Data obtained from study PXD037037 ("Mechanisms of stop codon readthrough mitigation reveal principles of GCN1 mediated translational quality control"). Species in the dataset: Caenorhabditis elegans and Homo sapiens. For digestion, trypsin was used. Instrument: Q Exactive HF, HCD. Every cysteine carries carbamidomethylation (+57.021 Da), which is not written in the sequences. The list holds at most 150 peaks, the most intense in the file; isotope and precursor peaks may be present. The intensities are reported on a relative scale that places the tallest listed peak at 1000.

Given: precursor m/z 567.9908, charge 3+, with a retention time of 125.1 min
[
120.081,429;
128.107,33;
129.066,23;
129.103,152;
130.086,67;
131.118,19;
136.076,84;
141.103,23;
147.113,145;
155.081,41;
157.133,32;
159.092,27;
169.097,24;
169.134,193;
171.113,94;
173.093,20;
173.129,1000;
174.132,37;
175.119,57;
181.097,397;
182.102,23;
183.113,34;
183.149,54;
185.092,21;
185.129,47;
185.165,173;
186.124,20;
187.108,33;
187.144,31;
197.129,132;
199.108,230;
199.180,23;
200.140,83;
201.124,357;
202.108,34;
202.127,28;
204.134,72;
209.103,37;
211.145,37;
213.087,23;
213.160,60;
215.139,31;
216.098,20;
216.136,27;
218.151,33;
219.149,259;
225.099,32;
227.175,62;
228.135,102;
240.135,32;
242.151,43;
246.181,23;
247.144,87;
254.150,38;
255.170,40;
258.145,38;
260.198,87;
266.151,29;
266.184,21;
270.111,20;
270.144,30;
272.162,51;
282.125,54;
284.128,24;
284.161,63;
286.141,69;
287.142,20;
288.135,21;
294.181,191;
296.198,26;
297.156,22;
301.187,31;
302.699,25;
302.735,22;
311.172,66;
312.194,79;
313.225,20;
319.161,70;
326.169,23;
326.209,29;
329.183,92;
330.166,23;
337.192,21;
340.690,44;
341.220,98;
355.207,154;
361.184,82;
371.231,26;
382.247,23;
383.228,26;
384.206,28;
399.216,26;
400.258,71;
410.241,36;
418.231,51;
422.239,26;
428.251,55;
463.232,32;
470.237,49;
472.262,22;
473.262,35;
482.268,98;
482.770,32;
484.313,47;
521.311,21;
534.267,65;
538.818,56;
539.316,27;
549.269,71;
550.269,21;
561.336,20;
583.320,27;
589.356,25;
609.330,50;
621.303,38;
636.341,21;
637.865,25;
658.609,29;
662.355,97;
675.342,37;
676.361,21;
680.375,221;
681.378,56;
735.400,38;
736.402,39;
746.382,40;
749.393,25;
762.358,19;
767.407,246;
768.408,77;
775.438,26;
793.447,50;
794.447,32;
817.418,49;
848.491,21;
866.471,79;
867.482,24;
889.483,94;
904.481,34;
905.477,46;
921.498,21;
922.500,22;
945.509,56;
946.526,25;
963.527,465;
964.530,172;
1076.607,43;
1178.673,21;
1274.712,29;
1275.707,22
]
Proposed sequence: SLAGVPTLPVSPLDHAK
ID confidence: almost certain, 99%
Other possibilities: nothing close
Molecular formula: C77H128N20O23; Monoisotopic mass: 1700.9461 Da; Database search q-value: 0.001; Protein: CCCH-type zinc finger protein oma-1 (oma-1, G5EC86); Species: Caenorhabditis elegans; Precursor neutral mass: 1700.951 Da; Peptide ends: one end was not made by the enzyme
Peak annotations:
int(AG): 129.066
y1-18: 129.103
y1-17: 130.086
y1: 147.113
int(LA-28): 157.133
int(VS-18): 169.097
int(VP-28): 169.134
int(PT-28): 171.113
a2: 173.129
a2 isotope: 174.132
int(PT-18): 181.097
int(PT-18) isotope: 182.102
b2-18: 183.113
int(LP-28): 183.149
int(SP): 185.092
int(LA): 185.129
int(VS): 187.108
int(TL-28): 187.144
int(VP): 197.129
int(PT): 199.108
y2-18: 200.140
b2: 201.124
b2 isotope: 202.127
int(HA): 209.103
int(LP): 211.145
int(TL): 215.139
y2: 218.151
int(AGV): 228.135
int(LAG): 242.151
b3-18: 254.150
int(PVS-18): 266.151
b3: 272.162
int(PVS): 284.161
int(PTL-18): 294.181
a4: 301.187
b4-18: 311.172
int(PTL): 312.194
int(PLD): 326.169
b4: 329.183
y6^2: 340.690
int(LAGV): 341.220
y3: 355.207
y7^2: 384.206
a5: 400.258
b5-18: 410.241
b5: 428.251
int(PLDH): 463.232
y4: 470.237
y9-18^2: 473.262
y9^2: 482.268
y9^2 isotope: 482.770
int(PLDHA): 534.267
y5: 583.320
int(PVSPLD): 609.330
y12^2: 637.865
y6-18: 662.355
y6: 680.375
y6 isotope: 681.378
y7-18: 749.393
y7: 767.407
y7 isotope: 768.408
y8: 866.471
y9-18: 945.509
y9: 963.527
y9 isotope: 964.530
y10: 1076.607
y12: 1274.712
y12 isotope: 1275.707